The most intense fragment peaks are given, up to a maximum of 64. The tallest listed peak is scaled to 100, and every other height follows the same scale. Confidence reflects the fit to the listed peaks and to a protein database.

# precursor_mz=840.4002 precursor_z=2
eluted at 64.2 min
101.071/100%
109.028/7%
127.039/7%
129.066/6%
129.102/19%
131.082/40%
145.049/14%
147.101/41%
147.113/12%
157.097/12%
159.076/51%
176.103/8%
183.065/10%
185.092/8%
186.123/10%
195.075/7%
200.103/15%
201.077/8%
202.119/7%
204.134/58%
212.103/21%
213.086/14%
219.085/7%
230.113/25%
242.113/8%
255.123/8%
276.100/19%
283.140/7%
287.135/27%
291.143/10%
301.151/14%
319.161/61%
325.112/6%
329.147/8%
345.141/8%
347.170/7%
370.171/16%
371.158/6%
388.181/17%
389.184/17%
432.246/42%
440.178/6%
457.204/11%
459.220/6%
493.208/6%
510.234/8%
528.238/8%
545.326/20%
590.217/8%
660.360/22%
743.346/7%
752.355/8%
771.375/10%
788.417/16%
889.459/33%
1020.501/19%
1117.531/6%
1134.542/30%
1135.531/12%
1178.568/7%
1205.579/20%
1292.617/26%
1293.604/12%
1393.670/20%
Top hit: SAQTSANMTQDIIDGK
Confidence in the match: secure, 99%
Mods: none
Calculated mass: 1678.7832 Da
Precursor error: +1.6 ppm
Cleavages seen: 14 of 15
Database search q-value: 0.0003
Measured neutral mass: 1678.786 Da
Peptide ends: one end was not made by the enzyme
Ion assignments: y_1 at 147.11, y_2 at 204.13, y_3 at 319.16, y_4 at 432.25, y_5 at 545.33, y_6 at 660.36, y_7 at 788.42, y_8 at 889.46, y_9 at 1020.50, y_10 at 1134.54, y_11 at 1205.58, y_12 at 1292.62, y_13 at 1393.67, b_2 at 159.08, b_3 at 287.14, b_4 at 388.18, y_1-H2O at 129.10, y_2-H2O at 186.12, y_3-H2O at 301.15, y_7-NH3 at 771.38, y_10-NH3 at 1117.53, y_14-H2O 2+ at 752.36, b_4-H2O at 370.17, b_4-NH3 at 371.16, b_5-H2O at 457.20, b_6-H2O at 528.24, a_2 at 131.08, int(AQ) at 200.10, int(QT-CO) at 202.12, int(QT-H2O) at 212.10, int(QT) at 230.11, int(TQD) at 345.14, Q immonium at 101.07

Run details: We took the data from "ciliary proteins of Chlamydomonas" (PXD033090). This one is from Chlamydomonas reinhardtii. The sample: strain: 21gr (CC-1690, mt+); genotype: wild type; material: cilia. Digestion of the proteins employed trypsin. Recorded with HCD fragmentation (instrument: Q Exactive HF).